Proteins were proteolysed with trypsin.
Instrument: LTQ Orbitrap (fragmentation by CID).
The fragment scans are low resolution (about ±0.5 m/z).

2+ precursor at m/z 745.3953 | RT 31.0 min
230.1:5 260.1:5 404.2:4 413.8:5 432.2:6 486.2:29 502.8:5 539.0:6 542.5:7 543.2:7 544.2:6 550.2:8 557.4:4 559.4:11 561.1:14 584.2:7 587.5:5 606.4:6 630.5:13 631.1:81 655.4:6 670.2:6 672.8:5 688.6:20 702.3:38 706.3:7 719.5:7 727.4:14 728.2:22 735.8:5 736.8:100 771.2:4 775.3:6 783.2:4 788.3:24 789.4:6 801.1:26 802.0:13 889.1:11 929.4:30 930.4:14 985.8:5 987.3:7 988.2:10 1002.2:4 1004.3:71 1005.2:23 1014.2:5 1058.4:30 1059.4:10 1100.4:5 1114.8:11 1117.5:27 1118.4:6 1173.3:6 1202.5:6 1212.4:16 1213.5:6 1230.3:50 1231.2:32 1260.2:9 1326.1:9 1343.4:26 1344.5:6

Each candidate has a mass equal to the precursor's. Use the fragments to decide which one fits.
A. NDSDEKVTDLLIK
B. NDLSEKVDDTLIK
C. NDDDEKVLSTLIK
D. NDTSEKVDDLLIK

A fits best.

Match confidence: 99%
Identified fragments: 230.1 [b2] | 260.1 [y2] | 404.2 [a4] | 486.2 [y4] | 543.2 [b5-H2O] | 561.1 [b5] | 584.2 [y5-NH3] | 631.1 [y11^2+] | 688.6 [y12^2+] | 702.3 [y6] | 771.2 [b7-NH3] | 783.2 [y7-H2O] | 788.3 [b7] | 789.4 [b7 13C] | 801.1 [y7] | 802.0 [y7 13C] | 889.1 [b8] | 929.4 [y8] | 930.4 [y8 13C] | 987.3 [b9-NH3] | 1004.3 [b9] | 1005.2 [b9 13C] | 1058.4 [y9] | 1059.4 [y9 13C] | 1100.4 [b10-NH3] | 1117.5 [b10] | 1118.4 [b10 13C] | 1212.4 [b11-H2O] | 1230.3 [b11] | 1231.2 [b11 13C] | 1260.2 [y11] | 1343.4 [b12] | 1344.5 [b12 13C]